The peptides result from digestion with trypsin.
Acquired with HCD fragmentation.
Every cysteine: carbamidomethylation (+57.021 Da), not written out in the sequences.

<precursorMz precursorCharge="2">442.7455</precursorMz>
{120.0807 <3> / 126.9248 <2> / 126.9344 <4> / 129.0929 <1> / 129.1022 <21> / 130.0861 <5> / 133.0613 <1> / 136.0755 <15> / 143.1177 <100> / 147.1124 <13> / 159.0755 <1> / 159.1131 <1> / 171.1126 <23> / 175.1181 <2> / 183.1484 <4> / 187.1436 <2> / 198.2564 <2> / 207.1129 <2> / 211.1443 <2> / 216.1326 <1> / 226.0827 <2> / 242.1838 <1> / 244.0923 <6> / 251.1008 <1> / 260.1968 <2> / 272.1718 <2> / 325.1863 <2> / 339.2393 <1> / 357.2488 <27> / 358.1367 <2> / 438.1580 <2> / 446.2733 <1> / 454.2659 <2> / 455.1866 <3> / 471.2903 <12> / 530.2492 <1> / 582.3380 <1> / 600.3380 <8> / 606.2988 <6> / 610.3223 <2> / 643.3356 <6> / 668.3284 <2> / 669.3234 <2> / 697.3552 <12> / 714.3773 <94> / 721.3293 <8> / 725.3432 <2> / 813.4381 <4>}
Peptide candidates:
1. AVNENPLK	almost certain, 99%
Mods: none; Chemical formula: C38H65N11O13; Error: +0.1 ppm; Cleavages seen: 7 of 7; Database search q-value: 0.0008; Order taken from the database: none
Ion assignments:
m/z 129.1022: y1-H2O
m/z 130.0861: y1-NH3
m/z 143.1177: a2
m/z 147.1124: y1
m/z 171.1126: b2
m/z 183.1484: internal-PL-CO
m/z 211.1443: internal-PL
m/z 226.0827: internal-NE-H2O
m/z 242.1838: y2-H2O
m/z 244.0923: internal-NE
m/z 260.1968: y2
m/z 325.1863: internal-NPL
m/z 339.2393: y3-H2O
m/z 357.2488: y3
m/z 358.1367: internal-NEN
m/z 454.2659: y4-NH3
m/z 455.1866: internal-NENP
m/z 471.2903: y4
m/z 600.3380: y5
m/z 697.3552: y6-NH3
m/z 714.3773: y6
m/z 813.4381: y7